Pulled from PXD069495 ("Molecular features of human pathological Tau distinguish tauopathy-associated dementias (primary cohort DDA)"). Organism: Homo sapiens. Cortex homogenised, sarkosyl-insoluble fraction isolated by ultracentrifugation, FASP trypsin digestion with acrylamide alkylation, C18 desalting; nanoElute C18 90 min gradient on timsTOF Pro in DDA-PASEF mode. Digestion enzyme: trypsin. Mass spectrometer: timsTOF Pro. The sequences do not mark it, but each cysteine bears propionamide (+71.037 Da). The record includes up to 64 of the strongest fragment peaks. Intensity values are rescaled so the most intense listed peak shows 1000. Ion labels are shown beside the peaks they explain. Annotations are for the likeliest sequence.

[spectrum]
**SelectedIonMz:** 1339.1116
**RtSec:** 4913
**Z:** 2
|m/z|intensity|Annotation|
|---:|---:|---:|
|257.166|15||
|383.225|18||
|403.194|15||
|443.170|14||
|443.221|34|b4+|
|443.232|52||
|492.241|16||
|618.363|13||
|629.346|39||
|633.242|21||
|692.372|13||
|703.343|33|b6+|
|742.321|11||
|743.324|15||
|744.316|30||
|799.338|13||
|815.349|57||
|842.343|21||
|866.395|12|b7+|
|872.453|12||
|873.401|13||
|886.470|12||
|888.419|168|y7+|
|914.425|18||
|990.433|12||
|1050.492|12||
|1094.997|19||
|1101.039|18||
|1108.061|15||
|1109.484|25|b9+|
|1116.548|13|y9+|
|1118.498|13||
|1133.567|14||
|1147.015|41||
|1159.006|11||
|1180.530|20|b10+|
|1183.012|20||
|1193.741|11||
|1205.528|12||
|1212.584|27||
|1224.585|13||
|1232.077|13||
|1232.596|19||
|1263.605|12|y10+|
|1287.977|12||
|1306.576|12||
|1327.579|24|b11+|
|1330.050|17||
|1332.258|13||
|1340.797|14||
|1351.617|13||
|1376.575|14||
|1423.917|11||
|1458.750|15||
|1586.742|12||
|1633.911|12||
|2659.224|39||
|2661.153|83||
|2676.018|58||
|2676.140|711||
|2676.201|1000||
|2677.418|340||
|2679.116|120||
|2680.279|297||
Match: NTLNPYYNEAFSFEVPCDQVQK, probability 0.90
Molecular formula: C120H173N29O39S
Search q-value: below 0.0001